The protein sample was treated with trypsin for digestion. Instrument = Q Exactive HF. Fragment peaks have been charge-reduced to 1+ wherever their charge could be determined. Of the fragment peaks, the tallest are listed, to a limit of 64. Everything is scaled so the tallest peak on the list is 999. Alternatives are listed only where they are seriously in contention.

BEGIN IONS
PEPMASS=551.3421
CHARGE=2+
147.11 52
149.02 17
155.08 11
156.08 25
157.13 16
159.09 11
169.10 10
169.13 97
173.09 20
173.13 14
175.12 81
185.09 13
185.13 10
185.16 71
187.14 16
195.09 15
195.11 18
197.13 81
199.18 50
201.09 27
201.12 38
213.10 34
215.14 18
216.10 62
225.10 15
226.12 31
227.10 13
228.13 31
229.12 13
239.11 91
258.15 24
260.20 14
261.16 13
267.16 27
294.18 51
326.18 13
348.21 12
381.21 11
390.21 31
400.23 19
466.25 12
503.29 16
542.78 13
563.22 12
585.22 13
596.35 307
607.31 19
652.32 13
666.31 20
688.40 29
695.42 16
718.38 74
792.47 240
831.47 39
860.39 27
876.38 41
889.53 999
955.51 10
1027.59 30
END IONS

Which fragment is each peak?
889.53 (y(8)), 596.35 (y(5)), 792.47 (y(7)), 169.13 (internal PV-CO), 197.13 (internal PV), 175.12 (y(1)), 185.16 (a(2)), 294.18 (internal PPV), 226.12 (internal PQ), 400.23 (y(3)), 195.11 (internal PP), 695.42 (y(6)), 348.21 (y(6) 2+)

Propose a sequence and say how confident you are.
1) VLPPVPVPQR (0.99)

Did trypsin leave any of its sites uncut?
Missed cleavages: none.